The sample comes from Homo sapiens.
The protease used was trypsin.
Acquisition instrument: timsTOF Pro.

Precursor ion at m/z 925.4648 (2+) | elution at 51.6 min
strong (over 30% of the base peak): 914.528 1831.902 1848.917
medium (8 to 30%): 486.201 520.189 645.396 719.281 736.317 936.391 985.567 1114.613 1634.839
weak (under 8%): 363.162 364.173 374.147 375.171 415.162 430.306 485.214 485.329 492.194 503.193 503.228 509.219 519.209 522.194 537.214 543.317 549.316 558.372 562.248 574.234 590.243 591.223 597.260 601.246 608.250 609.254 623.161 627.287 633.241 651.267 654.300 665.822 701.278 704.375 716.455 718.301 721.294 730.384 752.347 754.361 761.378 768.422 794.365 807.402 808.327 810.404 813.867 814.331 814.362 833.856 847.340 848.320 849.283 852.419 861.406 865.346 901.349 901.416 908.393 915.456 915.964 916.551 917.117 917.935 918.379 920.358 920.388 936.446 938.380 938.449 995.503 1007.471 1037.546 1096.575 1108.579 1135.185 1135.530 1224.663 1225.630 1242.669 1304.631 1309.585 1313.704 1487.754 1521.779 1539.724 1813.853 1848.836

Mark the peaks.
430.306 y4; 558.372 y5 +Q; 645.396 y6 +S; 914.528 y9 +PTA; 985.567 y10 +A; 1114.613 y11 +E; 1242.669 y12 +Q; 1313.704 y13 +A; 1487.754 y14 +C[Propionamide]; 1634.839 y15 +F; 363.162 b3 +QSF; 537.214 b4 +C[Propionamide]; 608.250 b5 +A; 736.317 b6 +Q; 865.346 b7 +E; 936.391 b8 +A; 1224.663 y12-H2O; 1225.630 y12-NH3; 852.419 y16-H2O^2; 519.209 b4-H2O; 520.189 b4-NH3; 590.243 b5-H2O; 591.223 b5-NH3; 718.301 b6-H2O; 719.281 b6-NH3; 847.340 b7-H2O; 848.320 b7-NH3; 918.379 b8-H2O; 509.219 a4; 908.393 a8; 374.147 int C[Propionamide]AQ; 503.193 int C[Propionamide]AQE

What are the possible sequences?
QSFC[Propionamide]AQEAPTASQGLLK
ID confidence: 99%

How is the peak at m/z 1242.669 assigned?
The annotation at m/z 1242.669 is y12, which stands for the last 12 residues (QEAPTASQGLLK), charge 1+.

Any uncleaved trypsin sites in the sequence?
None were missed.

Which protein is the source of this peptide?
TBC1 domain family member 9B (TBC1D9B, Q66K14), residues 441 to 457.